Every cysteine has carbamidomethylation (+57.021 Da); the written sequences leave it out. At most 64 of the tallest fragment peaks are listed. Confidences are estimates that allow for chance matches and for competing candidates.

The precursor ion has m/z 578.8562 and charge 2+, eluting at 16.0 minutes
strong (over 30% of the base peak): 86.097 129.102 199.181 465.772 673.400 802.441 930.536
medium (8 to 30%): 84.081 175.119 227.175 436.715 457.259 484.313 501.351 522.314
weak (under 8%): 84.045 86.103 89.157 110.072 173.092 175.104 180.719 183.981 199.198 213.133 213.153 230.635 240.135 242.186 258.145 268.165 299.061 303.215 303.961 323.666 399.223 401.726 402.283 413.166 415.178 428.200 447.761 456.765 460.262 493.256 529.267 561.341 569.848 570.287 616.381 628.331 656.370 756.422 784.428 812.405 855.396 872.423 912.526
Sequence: LIKEGDVVKR [almost certain]
Matched intensity: 74%; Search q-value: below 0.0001; Organism: Mus musculus; Order not shown by the fragments: none
Fragment ions: immonium E-H2O 84.045, immonium K-NH3 84.081, immonium L/I 86.097, y1+ 175.119, a2+ 199.181, b2+ 227.175, int(KE-H2O) 240.135, int(IK) 242.186, int(KE) 258.145, y2+ 303.215, y7++ 401.726, y3+ 402.283, y8-H2O++ 456.765, y8-NH3++ 457.259, y8++ 465.772, b4+ 484.313, y4+ 501.351, y9++ 522.314, p-H2O++ 569.848, y5+ 616.381, y6+ 673.400, y7-H2O+ 784.428, y7+ 802.441, y8-H2O+ 912.526, y8+ 930.536

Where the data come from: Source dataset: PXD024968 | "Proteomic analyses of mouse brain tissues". In terms of species, the sample is from Mus musculus. Digestion: trypsin. Instrument: Q Exactive HF; fragmentation: HCD.